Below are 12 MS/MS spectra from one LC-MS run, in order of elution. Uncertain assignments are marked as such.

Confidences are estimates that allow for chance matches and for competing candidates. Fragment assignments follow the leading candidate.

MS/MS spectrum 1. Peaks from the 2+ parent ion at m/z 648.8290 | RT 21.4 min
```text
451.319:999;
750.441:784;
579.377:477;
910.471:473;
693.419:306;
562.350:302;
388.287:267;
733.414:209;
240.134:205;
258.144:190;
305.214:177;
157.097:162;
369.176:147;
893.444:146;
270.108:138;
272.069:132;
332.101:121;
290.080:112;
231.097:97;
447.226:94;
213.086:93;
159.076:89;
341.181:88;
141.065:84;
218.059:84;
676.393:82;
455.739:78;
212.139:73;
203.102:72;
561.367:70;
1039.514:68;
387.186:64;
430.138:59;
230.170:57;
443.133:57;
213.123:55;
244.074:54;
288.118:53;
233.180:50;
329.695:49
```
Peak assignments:
ion	m/z
int. GT-18	141.065
b2	157.097
int. GT	159.076
int. TE-28	203.102
int. TE-18	213.086
int. C[Carbamidomethyl]G	218.059
int. TE	231.097
b3-18	240.134
b3	258.144
int. GTE-18	270.108
int. EC[Carbamidomethyl]-18	272.069
int. GTE	288.118
int. EC[Carbamidomethyl]	290.080
intact tag	305.214
int. C[Carbamidomethyl]GN	332.101
b4-18	369.176
b4	387.186
y5-17^2+	447.226
y1	451.319
y5^2+	455.739
y2-18	561.367
y2-17	562.350
y2	579.377
y3-17	676.393
y3	693.419
y4-17	733.414
y4	750.441
y5-17	893.444
y5	910.471
y6	1039.514
Ranking: {"VGTEC[Carbamidomethyl]GNQK[TMTpro]": "99%"}

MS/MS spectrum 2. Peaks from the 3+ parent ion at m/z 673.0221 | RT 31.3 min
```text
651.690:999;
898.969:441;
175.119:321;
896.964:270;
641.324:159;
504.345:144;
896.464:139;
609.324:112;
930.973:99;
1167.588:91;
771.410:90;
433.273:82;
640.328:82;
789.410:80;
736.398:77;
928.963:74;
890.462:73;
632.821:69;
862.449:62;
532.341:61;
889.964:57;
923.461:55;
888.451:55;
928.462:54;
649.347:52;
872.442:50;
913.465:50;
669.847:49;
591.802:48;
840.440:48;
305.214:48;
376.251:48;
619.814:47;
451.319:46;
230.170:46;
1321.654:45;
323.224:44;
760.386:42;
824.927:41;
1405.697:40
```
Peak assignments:
ion	m/z
y1	175.119
intact tag	305.214
b1	376.251
b2	433.273
a3	504.345
b3	532.341
y14-17^2+	632.821
parent-64^3+	651.690
y15^2+	669.847
b5	736.398
y9	771.410
b17^2+	872.442
b18-17^2+	913.465
y13-17	1167.588
y15-17	1321.654
Ranking: {"[TMTpro]-AGVM[Oxidation]GPP[Oxidation]GSRGASGPAGVR": "40%"}

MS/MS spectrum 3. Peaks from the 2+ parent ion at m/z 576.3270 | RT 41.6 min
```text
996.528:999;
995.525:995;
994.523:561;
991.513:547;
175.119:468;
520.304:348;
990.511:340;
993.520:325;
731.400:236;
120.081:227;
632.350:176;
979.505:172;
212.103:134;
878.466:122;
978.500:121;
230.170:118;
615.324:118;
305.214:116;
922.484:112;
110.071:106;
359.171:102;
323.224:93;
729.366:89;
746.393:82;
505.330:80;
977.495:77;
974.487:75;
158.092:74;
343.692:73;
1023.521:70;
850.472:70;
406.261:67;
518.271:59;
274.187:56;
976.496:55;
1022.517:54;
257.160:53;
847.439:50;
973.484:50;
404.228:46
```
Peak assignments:
ion	m/z
imm F	120.081
y1-17	158.092
y1	175.119
y2-17	257.160
y2	274.187
intact tag	305.214
int. PNF	359.171
y3-17	404.228
b1	406.261
y4-17	518.271
b2	520.304
y5-17	615.324
y5	632.350
y6-17	729.366
b4	731.400
y6	746.393
a5	850.472
b5	878.466
Ranking: {"[TMTpro]-TNPNFVR": "99%"}

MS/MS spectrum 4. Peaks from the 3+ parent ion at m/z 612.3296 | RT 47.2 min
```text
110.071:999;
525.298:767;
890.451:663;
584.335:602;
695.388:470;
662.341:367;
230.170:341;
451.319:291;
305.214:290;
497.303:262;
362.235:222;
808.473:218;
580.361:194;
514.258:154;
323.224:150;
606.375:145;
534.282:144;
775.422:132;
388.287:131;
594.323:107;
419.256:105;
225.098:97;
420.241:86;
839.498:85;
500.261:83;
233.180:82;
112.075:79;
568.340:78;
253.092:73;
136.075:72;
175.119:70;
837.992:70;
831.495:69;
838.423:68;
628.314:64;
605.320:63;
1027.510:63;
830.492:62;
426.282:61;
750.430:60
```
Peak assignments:
ion	m/z
imm H	110.071
int. DH-28	225.098
int. DH	253.092
intact tag	305.214
b1	419.256
y1	451.319
b6^2+	514.258
b2	534.282
y2	580.361
b8^2+	628.314
b3	662.341
y3	695.388
b4	775.422
y4	808.473
b5	890.451
b6	1027.510
Ranking: {"[TMTpro]-NN[Deamidated]QIDHIDEK[TMTpro]": "50%", "[TMTpro]-N[Deamidated]NQIDHIDEK[TMTpro]": "45%"}

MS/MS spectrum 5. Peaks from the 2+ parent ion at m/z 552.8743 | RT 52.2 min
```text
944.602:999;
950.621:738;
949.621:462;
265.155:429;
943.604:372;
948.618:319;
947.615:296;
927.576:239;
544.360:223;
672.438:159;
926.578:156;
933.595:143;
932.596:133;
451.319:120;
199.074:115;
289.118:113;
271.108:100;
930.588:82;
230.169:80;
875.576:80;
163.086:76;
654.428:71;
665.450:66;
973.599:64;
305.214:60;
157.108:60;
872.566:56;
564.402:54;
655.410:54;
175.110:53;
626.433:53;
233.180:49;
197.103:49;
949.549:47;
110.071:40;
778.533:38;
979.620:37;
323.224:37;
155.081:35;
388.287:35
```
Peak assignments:
ion	m/z
b2-17	197.103
intact tag	305.214
y1	451.319
parent-17^2+	544.360
y2	564.402
a6	626.433
b6	654.428
y3	665.450
y4	778.533
Ranking: {"RGILTLK[TMTpro]": "80%"}

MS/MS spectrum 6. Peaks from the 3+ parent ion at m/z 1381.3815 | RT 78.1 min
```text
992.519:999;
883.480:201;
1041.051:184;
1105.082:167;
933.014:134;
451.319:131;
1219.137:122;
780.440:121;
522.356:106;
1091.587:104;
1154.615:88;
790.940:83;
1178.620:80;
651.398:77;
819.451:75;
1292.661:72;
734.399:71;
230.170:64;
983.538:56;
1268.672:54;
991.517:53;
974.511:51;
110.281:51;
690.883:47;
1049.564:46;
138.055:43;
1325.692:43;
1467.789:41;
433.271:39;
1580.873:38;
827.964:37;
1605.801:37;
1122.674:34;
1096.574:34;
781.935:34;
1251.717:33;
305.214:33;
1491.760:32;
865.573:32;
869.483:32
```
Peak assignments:
ion	m/z
intact tag	305.214
b1	433.271
y1	451.319
y2	522.356
y3	651.398
b6^2+	690.883
b7^2+	734.399
y4	780.440
b8-18^2+	781.935
b8^2+	790.940
b9^2+	819.451
b2	865.573
b10^2+	883.480
b11^2+	933.014
y6-18	974.511
b12^2+	983.538
y6	992.519
b13^2+	1041.051
y7	1091.587
b14-17^2+	1096.574
b14^2+	1105.082
b4	1122.674
b15^2+	1154.615
y8	1178.620
b16^2+	1219.137
b5	1251.717
b17^2+	1268.672
y9	1292.661
b18^2+	1325.692
b7	1467.789
y11	1491.760
b8	1580.873
y12	1605.801
Ranking: {"[TMTpro]-QK[TMTpro]QEEESLGQVTDQVEVNAQNSVPDEEAK[TMTpro] via the M+1 peak": "99%"}

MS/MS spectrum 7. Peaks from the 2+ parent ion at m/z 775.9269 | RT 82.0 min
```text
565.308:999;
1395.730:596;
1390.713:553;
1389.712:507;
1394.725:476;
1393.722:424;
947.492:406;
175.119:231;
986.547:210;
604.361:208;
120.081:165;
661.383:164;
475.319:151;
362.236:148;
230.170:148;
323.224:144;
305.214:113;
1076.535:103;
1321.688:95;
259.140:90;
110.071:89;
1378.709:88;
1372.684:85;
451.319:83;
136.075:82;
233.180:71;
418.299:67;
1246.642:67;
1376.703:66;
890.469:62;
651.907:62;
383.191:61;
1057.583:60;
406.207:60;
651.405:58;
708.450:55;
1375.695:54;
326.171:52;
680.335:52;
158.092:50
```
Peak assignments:
ion	m/z
imm F	120.081
y1-17	158.092
y1	175.119
y2-17	259.140
intact tag	305.214
int. PID	326.171
b1	362.236
int. GPID	383.191
y3-17	406.207
b2	475.319
y5	565.308
b3	604.361
b4	661.383
y6	680.335
y8	890.469
y9	947.492
b7	986.547
b8	1057.583
y10	1076.535
Ranking: {"[TMTpro]-GIEGPIDAAFTR": "99%"}

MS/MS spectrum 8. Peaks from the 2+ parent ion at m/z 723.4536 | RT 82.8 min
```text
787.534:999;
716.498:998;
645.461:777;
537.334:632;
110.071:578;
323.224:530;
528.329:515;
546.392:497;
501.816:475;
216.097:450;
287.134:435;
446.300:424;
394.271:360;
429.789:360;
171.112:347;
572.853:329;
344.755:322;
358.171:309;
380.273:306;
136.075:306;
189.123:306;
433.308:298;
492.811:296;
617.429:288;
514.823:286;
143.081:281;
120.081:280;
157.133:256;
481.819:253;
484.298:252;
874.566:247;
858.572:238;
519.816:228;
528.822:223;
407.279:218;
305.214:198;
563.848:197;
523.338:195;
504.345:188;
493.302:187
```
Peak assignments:
ion	m/z
int. AA	143.081
y2-18	171.112
y2	189.123
int. SQ	216.097
int. ASQ	287.134
intact tag	305.214
int. AASQ	358.171
b7-18^2+	492.811
b7-17^2+	493.302
b7^2+	501.816
b8-18^2+	528.329
b8-17^2+	528.822
b8^2+	537.334
b2	546.392
b9-18^2+	563.848
b9^2+	572.853
b3	645.461
b4	716.498
b5	787.534
b6	874.566
Ranking: {"K[TMTpro]LVAASQAALGL": "95%"}

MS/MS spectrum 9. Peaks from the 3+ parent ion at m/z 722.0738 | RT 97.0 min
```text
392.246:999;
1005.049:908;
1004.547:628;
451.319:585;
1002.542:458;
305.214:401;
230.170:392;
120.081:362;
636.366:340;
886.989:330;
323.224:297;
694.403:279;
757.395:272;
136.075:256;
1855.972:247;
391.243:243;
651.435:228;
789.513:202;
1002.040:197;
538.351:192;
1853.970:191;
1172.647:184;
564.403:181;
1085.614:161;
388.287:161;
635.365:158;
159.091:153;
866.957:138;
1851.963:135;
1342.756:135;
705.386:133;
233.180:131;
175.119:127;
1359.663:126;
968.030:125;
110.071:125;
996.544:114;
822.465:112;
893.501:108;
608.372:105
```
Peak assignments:
ion	m/z
imm F	120.081
intact tag	305.214
b1	392.246
y1	451.319
y2	538.351
a3	608.372
b3	636.366
y3	651.435
b4-18	705.386
b5	822.465
y14^2+	886.989
b6	893.501
y7	1085.614
y8	1172.647
y10	1342.756
Ranking: {"[TMTpro]-SPFSVAVSPSLDLSK[TMTpro] + a sodium ion in place of a proton (+21.982 Da) (site open)": "90%"}

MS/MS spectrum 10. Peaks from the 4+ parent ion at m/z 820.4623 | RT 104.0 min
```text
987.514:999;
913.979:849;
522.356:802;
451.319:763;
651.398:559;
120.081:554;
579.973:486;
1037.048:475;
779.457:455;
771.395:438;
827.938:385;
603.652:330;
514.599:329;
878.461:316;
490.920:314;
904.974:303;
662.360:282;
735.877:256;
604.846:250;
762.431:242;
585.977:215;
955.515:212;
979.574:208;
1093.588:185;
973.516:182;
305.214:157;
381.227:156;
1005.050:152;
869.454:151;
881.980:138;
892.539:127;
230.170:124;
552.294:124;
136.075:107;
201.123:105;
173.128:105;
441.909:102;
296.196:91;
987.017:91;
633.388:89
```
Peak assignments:
ion	m/z
imm F	120.081
int. IS-28	173.128
int. IS	201.123
intact tag	305.214
y4-18^2+	381.227
y1	451.319
y2	522.356
b5^2+	604.846
y3-18	633.388
y3	651.398
b6^2+	662.360
b7^2+	735.877
y4-17	762.431
b8^2+	771.395
y4	779.457
b9^2+	827.938
b10-18^2+	869.454
b10^2+	878.461
y5	892.539
b11-18^2+	904.974
b11^2+	913.979
y6	979.574
b12^2+	987.514
b13^2+	1037.048
b14^2+	1093.588
Ranking: {"[TMTpro]-NNNEK[TMTpro]DM[Oxidation]ALTAFVLISLQEAK[TMTpro] via the M+1 peak": "99%"}

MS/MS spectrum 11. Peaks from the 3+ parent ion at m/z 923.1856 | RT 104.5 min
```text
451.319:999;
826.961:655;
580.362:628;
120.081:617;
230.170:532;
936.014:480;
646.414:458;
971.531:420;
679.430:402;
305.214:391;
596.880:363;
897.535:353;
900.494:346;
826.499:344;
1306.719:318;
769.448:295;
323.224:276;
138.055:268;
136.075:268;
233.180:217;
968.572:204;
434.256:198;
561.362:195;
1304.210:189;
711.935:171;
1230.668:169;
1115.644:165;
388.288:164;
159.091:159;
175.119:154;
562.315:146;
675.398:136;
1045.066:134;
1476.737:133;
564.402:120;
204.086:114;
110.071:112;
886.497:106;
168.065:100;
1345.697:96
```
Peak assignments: nothing assigned
Ranking: unidentified

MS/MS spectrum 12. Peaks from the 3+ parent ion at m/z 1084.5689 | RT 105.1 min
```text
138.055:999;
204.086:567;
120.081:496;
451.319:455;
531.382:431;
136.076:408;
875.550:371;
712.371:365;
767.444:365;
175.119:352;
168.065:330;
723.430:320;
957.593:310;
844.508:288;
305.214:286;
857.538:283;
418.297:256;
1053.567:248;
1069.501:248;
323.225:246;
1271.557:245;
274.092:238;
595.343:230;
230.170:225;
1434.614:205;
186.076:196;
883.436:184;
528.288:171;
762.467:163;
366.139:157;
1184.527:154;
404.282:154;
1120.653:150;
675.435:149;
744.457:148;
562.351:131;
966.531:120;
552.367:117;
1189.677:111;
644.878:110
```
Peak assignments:
ion	m/z
imm Y	136.076
y1	175.119
intact tag	305.214
b1	418.297
y5	528.288
b2	531.382
y7	712.371
b5	844.508
y9	883.436
b6	957.593
y11	1069.501
b7	1120.653
y12	1184.527
b8-18	1189.677
y13	1271.557
y14	1434.614
Ranking: {"[TMTpro]-LIPDTLYSVNLVALYSDGEGNPSPAQGR via the M+1 peak": "90%"}

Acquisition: Species sampled: Homo sapiens. Proteins were digested with trypsin. Instrument: Orbitrap Exploris 480 (fragmentation by HCD).